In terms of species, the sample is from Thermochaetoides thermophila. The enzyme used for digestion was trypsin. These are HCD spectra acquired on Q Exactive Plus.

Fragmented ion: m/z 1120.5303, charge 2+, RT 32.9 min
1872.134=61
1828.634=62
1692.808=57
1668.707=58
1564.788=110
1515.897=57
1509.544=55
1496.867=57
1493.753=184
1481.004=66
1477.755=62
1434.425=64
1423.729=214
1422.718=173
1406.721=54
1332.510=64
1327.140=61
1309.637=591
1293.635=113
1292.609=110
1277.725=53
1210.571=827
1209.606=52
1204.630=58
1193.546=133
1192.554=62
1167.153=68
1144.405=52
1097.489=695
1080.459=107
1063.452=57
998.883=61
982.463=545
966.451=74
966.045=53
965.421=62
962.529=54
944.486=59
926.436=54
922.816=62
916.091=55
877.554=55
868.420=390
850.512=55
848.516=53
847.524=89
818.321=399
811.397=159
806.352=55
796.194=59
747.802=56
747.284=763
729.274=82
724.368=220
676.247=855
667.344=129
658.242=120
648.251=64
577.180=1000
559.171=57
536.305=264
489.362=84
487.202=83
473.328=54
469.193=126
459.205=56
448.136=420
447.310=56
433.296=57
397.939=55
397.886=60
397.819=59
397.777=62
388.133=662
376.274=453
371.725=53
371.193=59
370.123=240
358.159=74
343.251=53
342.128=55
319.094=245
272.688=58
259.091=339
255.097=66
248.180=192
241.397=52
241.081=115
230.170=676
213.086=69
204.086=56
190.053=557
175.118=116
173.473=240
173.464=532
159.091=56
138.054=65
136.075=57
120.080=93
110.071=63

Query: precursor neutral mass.
Multiplying (m/z − 1.00728) by 2 gives a neutral mass of 2239.046 Da.

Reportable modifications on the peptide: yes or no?
Yes (acetylation on the N-terminus, oxidation on M1, carbamidomethylation on C17 and a TMT 6/10/11-plex tag on K18).

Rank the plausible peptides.
* (+42.01)-M(+15.99)EEEVAALVIDNGSGMC(+57.02)K(+229.16) [90%]

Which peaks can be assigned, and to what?
577.180 is b4, 676.247 is b5, 1210.571 is y9, 747.284 is b6, 1097.489 is y8, 230.170 is intact tag, 388.133 is internal-EEE, 1309.637 is y10, 190.053 is b1, 982.463 is y7, 376.274 is y1, 448.136 is b3, 818.321 is b7, 868.420 is y6, 259.091 is internal-EE, 536.305 is y2, 319.094 is b2, 370.123 is internal-EEE-H2O, 724.368 is y4, 1423.729 is y11 iso1, 1493.753 is y12, 1422.718 is y11, 811.397 is y5, 1193.546 is y9-NH3, 667.344 is y3, 658.242 is b5-H2O, 241.081 is internal-EE-H2O, 1564.788 is y13, 1292.609 is y10-NH3, 1080.459 is y8-NH3, 487.202 is internal-EEEV, 729.274 is b6-H2O, 358.159 is internal-EEV, 255.097 is b2-CH4SO, 648.251 is a5, 1192.554 is y9-H2O, 371.193 is internal-EVAA, 559.171 is b4-H2O

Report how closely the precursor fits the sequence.
Against the calculated m/z of 1120.5260, the error is +3.9 ppm.

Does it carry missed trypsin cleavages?
No.

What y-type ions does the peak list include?
y1, y2, y3, y4, y5, y6, y7, y8, y9, y10, y11, y12 and y13.

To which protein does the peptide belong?
Actin (CTHT_0062070, G0SE15, Chaetomium thermophilum), residues 1 to 18.